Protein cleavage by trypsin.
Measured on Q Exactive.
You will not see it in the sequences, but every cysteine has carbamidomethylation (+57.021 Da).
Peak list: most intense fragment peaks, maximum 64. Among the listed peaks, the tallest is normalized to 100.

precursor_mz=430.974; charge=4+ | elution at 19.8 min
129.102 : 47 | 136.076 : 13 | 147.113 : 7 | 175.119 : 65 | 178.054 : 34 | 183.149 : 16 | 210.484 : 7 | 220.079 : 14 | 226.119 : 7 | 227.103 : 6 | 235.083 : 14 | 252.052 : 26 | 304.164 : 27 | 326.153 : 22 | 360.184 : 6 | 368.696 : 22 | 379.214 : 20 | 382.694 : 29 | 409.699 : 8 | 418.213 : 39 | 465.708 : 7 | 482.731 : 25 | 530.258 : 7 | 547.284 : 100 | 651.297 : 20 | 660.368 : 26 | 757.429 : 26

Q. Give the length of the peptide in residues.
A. The peptide is 14 residues long.

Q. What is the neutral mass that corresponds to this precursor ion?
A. With 1.00728 as the proton mass, (m/z − 1.00728) × 4 = 1719.867 Da.

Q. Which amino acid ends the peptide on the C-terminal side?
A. Arginine (R)

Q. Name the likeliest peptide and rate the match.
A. NHRENIAEPLDKER
Reliability: 0.99

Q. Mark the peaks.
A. 175.119 (y1) | 227.103 (int(EP)) | 235.083 (b2-NH3) | 304.164 (y2) | 326.153 (b5(2+)) | 379.214 (y6(2+)) | 382.694 (b6(2+)) | 409.699 (b7-NH3(2+)) | 418.213 (b7(2+)) | 482.731 (b8(2+)) | 530.258 (y4-NH3) | 547.284 (y4) | 651.297 (b5) | 660.368 (y5) | 757.429 (y6)